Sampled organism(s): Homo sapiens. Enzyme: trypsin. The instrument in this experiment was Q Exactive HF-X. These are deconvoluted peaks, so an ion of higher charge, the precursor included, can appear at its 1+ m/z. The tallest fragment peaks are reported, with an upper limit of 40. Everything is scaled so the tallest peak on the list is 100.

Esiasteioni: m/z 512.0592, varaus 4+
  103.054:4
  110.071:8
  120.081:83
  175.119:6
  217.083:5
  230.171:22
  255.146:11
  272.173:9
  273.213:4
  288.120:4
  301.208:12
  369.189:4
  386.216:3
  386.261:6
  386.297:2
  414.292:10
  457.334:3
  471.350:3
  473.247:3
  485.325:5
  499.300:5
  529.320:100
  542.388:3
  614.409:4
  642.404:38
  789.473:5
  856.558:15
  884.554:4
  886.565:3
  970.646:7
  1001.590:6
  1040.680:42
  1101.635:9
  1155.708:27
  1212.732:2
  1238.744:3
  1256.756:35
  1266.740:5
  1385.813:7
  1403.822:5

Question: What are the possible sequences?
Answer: (tmt)-AIDLFTDAIK(tmt)LNPR
Confidence: very high

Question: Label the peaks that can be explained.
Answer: 120.081 -> imm. F, 175.119 -> y1, 217.083 -> internal TD, 230.171 -> tag ion, 255.146 -> y2-NH3, 272.173 -> y2, 273.213 -> a1, 288.120 -> internal TDA, 301.208 -> b1, 369.189 -> y3-NH3, 386.216 -> y3, 386.297 -> a2, 414.292 -> b2, 471.350 -> internal IK(tmt), 485.325 -> y6^2, 499.300 -> y4, 529.320 -> b3, 542.388 -> internal AIK(tmt), 614.409 -> a4, 642.404 -> b4, 789.473 -> b5, 856.558 -> y5, 1040.680 -> y7, 1155.708 -> y8, 1238.744 -> y9-H2O, 1256.756 -> y9, 1385.813 -> y10-H2O, 1403.822 -> y10

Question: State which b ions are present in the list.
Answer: b1, b2, b3, b4 and b5.